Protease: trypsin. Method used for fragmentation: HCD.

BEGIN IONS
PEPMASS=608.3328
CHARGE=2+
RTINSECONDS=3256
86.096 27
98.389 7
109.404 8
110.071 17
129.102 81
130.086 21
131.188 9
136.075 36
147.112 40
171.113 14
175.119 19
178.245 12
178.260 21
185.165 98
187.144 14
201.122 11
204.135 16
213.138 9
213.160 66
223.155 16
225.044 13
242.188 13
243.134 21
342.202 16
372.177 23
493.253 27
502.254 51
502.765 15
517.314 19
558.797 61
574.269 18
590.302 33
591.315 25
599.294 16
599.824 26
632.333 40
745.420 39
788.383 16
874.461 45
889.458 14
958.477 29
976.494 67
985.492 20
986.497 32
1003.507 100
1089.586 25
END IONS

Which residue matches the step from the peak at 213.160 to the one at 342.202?
Subtraction gives 129.042, which matches the residue mass of glutamate (E) (129.043).

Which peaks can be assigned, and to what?
86.096 Imm-L/I | 129.102 y1-H2O | 130.086 y1-NH3 | 147.112 y1 | 185.165 a2 | 204.135 y2 | 213.160 b2 | 243.134 int. LE | 342.202 b3 | 372.177 int. LEE | 493.253 y9-H2O++ | 502.254 y9++ | 517.314 y5 | 558.797 y10++ | 599.824 precursor-NH3++ | 632.333 y6 | 745.420 y7 | 874.461 y8 | 985.492 y9-H2O | 1003.507 y9

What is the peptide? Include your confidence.
  VLEEIDKANGK (confidence 99%)

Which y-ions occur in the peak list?
y1, y2, y5, y6, y7, y8, y9 and y10.